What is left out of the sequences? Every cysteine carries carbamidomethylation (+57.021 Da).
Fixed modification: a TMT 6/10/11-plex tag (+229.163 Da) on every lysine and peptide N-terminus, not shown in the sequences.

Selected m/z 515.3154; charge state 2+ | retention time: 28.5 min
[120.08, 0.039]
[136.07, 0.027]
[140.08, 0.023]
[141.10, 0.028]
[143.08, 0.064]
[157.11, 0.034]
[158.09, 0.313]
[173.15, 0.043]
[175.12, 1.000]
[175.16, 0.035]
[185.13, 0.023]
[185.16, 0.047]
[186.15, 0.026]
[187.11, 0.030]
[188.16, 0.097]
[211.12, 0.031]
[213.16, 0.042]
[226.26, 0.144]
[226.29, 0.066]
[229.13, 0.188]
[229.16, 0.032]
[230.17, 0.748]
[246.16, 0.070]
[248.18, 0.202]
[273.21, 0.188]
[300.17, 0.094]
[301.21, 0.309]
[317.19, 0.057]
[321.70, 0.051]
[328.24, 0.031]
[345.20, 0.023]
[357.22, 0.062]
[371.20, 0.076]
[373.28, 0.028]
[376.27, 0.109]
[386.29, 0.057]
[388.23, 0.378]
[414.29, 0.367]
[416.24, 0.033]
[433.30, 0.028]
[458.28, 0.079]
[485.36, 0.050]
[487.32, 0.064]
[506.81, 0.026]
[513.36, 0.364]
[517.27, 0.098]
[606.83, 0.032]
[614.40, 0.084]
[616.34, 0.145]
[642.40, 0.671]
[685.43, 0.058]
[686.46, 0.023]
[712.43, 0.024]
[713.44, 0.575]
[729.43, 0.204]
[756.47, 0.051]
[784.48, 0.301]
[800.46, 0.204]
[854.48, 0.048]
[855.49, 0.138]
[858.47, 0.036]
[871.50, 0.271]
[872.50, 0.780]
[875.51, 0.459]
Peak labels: 175.12 (y1); 246.16 (y2); 317.19 (y3); 388.23 (y4); 517.27 (y5); 616.34 (y6); 729.43 (y7); 301.21 (b1); 414.29 (b2); 513.36 (b3); 642.40 (b4); 713.44 (b5); 784.48 (b6); 157.11 (y1-18); 158.09 (y1-17); 229.13 (y2-17); 300.17 (y3-17); 371.20 (y4-17); 273.21 (a1); 386.29 (a2); 485.36 (a3); 756.47 (a6); 143.08 (AA internal); 185.16 (LV-28 internal); 213.16 (LV internal); 230.17 (tag ion)
Sequence: ALVEAAAR
Confidence in the match: 99%
Molecular formula: C42[13C]4H81N12[15N]O13
Monoisotopic mass: 1028.6181 Da
Explained intensity: 65%
Cleavages seen: 7 of 7

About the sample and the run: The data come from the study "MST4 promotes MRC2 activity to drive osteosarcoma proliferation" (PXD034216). Sample origin: Homo sapiens. Sample details: strain: SaOS-2; material: osteosarcoma cells; tmt mix: MST4 overexpression and empty vector control, three replicates each. Enzyme used for proteolysis: trypsin. Tandem mass spectra were obtained on Orbitrap Fusion by means of HCD fragmentation.